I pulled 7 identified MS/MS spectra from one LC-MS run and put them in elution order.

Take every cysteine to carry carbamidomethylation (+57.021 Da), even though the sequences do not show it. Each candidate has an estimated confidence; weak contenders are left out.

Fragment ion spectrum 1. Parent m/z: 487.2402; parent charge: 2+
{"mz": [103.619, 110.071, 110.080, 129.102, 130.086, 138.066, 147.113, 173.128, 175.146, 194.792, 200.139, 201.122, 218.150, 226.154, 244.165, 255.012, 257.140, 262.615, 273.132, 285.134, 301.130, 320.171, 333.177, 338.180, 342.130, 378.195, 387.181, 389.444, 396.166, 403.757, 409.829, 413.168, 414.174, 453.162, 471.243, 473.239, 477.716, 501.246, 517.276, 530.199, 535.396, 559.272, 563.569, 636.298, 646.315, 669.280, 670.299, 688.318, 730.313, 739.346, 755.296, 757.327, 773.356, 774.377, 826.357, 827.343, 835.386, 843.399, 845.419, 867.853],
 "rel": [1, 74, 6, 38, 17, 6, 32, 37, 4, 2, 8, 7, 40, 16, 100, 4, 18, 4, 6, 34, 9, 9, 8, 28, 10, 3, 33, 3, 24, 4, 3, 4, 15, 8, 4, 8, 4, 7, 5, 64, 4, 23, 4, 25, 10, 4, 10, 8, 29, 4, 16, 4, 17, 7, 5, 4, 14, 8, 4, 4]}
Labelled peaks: 147.113 -> y1, 244.165 -> y2, 473.239 -> y4, 636.298 -> y5, 773.356 -> y6, 387.181 -> y6 2+, 201.122 -> b2, 338.180 -> b3, 501.246 -> b4, 730.313 -> b6, 129.102 -> y1-H2O, 130.086 -> y1-NH3, 226.154 -> y2-H2O, 320.171 -> b3-H2O, 173.128 -> a2, 273.132 -> int HY-CO, 301.130 -> int HY, 530.199 -> int HYND, 110.071 -> immonium H
First choice: SLHYNDPK, near certain
Mods: none
Elemental formula: C43H64N12O14

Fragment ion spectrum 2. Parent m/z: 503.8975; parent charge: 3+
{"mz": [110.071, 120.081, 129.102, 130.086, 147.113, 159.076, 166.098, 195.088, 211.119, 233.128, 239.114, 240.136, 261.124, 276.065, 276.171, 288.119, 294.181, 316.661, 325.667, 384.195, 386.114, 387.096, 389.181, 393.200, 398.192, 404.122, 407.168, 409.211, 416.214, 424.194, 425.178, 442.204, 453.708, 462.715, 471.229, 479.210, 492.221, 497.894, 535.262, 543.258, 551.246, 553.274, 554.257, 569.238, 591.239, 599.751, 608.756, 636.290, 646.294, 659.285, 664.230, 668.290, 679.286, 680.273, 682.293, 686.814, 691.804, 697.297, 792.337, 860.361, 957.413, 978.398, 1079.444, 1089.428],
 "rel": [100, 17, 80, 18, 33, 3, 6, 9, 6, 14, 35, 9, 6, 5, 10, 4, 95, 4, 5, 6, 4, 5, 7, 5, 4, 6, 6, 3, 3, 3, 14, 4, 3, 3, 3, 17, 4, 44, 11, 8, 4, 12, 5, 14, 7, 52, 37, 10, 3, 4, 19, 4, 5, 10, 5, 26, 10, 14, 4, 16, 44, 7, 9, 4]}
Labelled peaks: 147.113 -> y1, 294.181 -> y2, 409.211 -> y3, 569.238 -> y4, 697.297 -> y5, 860.361 -> y6, 957.413 -> y7, 479.210 -> y7 2+, 543.258 -> y8 2+, 636.290 -> y10 2+, 686.814 -> y11 2+, 239.114 -> b2, 425.178 -> b4, 553.274 -> b5, 325.667 -> b6 2+, 471.229 -> b8 2+, 551.246 -> b9 2+, 608.756 -> b10 2+, 682.293 -> b11 2+, 129.102 -> y1-H2O, 130.086 -> y1-NH3, 276.171 -> y2-H2O, 679.286 -> y5-H2O, 680.273 -> y5-NH3, 407.168 -> b4-H2O, 535.262 -> b5-H2O, 316.661 -> b6-H2O 2+, 398.192 -> b7-H2O 2+, 462.715 -> b8-NH3 2+, 599.751 -> b10-H2O 2+, 211.119 -> a2, 497.894 -> precursor-H2O 3+, 159.076 -> int TG, 233.128 -> int PY-CO, 261.124 -> int PY, 276.065 -> int CD, 288.119 -> int TGE, 389.181 -> int PYQ, 404.122 -> int QCD, 416.214 -> int TGEK, 110.071 -> immonium H, 120.081 -> immonium F
First choice: HTGEKPYQCDFK, near certain
Mods: only the fixed ones
Elemental formula: C66H96N18O21S

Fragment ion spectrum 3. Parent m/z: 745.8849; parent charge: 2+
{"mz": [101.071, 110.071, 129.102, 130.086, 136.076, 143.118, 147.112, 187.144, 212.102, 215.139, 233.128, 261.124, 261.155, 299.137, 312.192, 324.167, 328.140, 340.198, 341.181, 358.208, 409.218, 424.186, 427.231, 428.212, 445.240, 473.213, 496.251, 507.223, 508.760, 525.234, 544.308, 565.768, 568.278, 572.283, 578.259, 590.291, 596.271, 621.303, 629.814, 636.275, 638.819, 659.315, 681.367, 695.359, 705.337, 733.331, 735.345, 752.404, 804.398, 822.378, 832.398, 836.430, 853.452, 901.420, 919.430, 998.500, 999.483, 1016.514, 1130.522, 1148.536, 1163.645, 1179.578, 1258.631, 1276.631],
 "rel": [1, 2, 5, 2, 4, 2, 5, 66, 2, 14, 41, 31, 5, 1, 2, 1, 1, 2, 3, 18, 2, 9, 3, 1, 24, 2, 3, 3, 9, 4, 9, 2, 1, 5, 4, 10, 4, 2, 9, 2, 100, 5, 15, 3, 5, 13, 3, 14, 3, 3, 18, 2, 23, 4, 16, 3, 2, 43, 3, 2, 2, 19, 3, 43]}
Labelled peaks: 147.112 -> y1, 261.155 -> y2, 358.208 -> y3, 445.240 -> y4, 544.308 -> y5, 681.367 -> y6, 752.404 -> y7, 853.452 -> y8, 427.231 -> y8 2+, 1016.514 -> y9, 508.760 -> y9 2+, 1179.578 -> y10, 590.291 -> y10 2+, 1276.631 -> y11, 638.819 -> y11 2+, 695.359 -> y12 2+, 215.139 -> b2, 312.192 -> b3, 129.102 -> y1-H2O, 130.086 -> y1-NH3, 340.198 -> y3-H2O, 428.212 -> y4-NH3, 836.430 -> y8-NH3, 998.500 -> y9-H2O, 999.483 -> y9-NH3, 1258.631 -> y11-H2O, 629.814 -> y11-H2O 2+, 187.144 -> a2, 212.102 -> int PN, 233.128 -> int PY-CO, 261.124 -> int PY, 299.137 -> int SPN, 324.167 -> int HVS, 409.218 -> int TAHV, 424.186 -> int PYY, 473.213 -> int YTAH, 525.234 -> int PYYT, 596.271 -> int PYYTA, 733.331 -> int PYYTAH, 110.071 -> immonium H, 136.076 -> immonium Y
First choice: TLPYYTAHVSPNK, near certain
Mods: none
Elemental formula: C69H103N17O20

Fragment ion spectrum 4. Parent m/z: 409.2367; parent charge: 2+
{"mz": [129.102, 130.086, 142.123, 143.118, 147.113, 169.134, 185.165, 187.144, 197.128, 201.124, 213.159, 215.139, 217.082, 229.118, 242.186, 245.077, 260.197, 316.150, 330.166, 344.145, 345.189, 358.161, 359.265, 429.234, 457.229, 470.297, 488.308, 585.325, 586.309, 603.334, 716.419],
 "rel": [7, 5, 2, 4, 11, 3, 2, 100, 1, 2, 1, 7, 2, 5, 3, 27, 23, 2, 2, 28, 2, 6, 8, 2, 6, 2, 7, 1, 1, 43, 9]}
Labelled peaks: 147.113 -> y1, 260.197 -> y2, 359.265 -> y3, 488.308 -> y4, 603.334 -> y5, 716.419 -> y6, 215.139 -> b2, 330.166 -> b3, 129.102 -> y1-H2O, 130.086 -> y1-NH3, 242.186 -> y2-H2O, 470.297 -> y4-H2O, 585.325 -> y5-H2O, 586.309 -> y5-NH3, 197.128 -> b2-H2O, 187.144 -> a2, 185.165 -> int VL-CO, 201.124 -> int LD-CO, 213.159 -> int VL, 217.082 -> int DE-CO, 229.118 -> int LD, 245.077 -> int DE, 344.145 -> int DEV, 358.161 -> int LDE, 457.229 -> int LDEV
First choice: TLDEVLK, near certain
Mods: none
Elemental formula: C36H64N8O13

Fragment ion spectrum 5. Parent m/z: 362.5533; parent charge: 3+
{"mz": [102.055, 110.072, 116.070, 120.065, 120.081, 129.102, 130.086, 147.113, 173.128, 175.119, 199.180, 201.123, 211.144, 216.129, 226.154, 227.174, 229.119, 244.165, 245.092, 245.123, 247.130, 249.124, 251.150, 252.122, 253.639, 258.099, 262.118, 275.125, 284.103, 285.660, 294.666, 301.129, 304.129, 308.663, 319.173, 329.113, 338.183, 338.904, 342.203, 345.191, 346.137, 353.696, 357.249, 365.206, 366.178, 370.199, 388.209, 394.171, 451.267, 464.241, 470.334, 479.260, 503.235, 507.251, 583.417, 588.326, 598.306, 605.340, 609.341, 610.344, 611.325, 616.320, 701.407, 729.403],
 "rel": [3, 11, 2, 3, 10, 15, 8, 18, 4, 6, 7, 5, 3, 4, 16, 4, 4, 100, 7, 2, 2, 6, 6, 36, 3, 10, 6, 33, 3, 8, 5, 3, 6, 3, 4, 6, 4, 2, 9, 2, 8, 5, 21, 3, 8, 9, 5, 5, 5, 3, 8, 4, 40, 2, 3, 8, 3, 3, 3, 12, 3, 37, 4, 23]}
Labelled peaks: 147.113 -> y1, 244.165 -> y2, 357.249 -> y3, 470.334 -> y4, 583.417 -> y5, 275.125 -> b2, 388.209 -> b3, 503.235 -> b4, 252.122 -> b4 2+, 616.320 -> b5, 308.663 -> b5 2+, 729.403 -> b6, 365.206 -> b6 2+, 129.102 -> y1-H2O, 130.086 -> y1-NH3, 226.154 -> y2-H2O, 370.199 -> b3-H2O, 598.306 -> b5-H2O, 247.130 -> a2, 588.326 -> a5, 701.407 -> a6, 199.180 -> int LL-CO, 201.123 -> int LD-CO, 211.144 -> int IP, 227.174 -> int LL, 229.119 -> int LD, 251.150 -> int HL, 342.203 -> int LDL, 366.178 -> int HLD, 479.260 -> int HLDL, 110.072 -> immonium H
First choice: HHLDLLIPK, near certain
Mods: none
Elemental formula: C51H84N14O12

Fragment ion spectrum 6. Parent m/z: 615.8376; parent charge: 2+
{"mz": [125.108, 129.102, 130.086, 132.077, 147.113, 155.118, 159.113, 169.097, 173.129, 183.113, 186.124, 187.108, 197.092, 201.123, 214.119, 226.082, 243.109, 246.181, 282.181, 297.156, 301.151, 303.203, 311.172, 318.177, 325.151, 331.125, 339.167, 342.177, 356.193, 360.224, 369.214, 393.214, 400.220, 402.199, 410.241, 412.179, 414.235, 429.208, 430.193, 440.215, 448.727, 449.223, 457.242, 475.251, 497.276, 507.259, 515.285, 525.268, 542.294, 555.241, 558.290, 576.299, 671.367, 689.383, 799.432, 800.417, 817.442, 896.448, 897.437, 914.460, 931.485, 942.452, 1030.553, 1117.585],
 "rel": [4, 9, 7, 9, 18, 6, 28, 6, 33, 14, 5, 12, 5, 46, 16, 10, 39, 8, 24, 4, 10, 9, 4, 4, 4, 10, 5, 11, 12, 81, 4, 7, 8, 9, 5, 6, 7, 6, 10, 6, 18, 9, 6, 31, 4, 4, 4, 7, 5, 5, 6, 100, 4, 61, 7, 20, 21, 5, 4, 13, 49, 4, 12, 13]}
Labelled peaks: 147.113 -> y1, 246.181 -> y2, 303.203 -> y3, 360.224 -> y4, 475.251 -> y5, 576.299 -> y6, 689.383 -> y7, 817.442 -> y8, 931.485 -> y9, 1030.553 -> y10, 1117.585 -> y11, 201.123 -> b2, 414.235 -> b4, 542.294 -> b5, 129.102 -> y1-H2O, 130.086 -> y1-NH3, 457.242 -> y5-H2O, 558.290 -> y6-H2O, 671.367 -> y7-H2O, 799.432 -> y8-H2O, 800.417 -> y8-NH3, 400.220 -> y8-H2O 2+, 914.460 -> y9-NH3, 183.113 -> b2-H2O, 282.181 -> b3-H2O, 525.268 -> b5-NH3, 173.129 -> a2, 159.113 -> int SV-CO, 169.097 -> int SV-H2O, 186.124 -> int VN-CO, 187.108 -> int SV, 214.119 -> int VN, 243.109 -> int NQ, 301.151 -> int SVN, 331.125 -> int TDGG, 342.177 -> int VNQ, 356.193 -> int NQI, 429.208 -> int SVNQ
First choice: LSVNQITDGGVK, near certain
Mods: none
Elemental formula: C52H91N15O19

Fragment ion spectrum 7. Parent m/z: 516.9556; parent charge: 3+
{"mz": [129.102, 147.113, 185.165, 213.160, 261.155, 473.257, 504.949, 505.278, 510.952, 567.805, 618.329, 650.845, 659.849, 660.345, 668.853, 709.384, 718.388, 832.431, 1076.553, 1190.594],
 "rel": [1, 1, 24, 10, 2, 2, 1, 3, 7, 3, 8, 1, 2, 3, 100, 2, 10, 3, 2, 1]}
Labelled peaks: 147.113 -> y1, 261.155 -> y2, 505.278 -> y4, 567.805 -> y9 2+, 618.329 -> y10 2+, 668.853 -> y11 2+, 718.388 -> y12 2+, 213.160 -> b2, 129.102 -> y1-H2O, 659.849 -> y11-H2O 2+, 660.345 -> y11-NH3 2+, 709.384 -> y12-H2O 2+, 185.165 -> a2, 510.952 -> precursor-H2O 3+
First choice: LVTTVRPYNPFNK, near certain
Mods: none
Elemental formula: C72H113N19O19

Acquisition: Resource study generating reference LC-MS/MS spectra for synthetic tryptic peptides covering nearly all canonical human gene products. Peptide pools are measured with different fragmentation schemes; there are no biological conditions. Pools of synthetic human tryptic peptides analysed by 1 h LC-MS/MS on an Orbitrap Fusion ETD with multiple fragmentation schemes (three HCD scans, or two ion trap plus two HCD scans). Experimental condition: run type: standard. Fragmentation | HCD. The sample consists of synthetic peptides.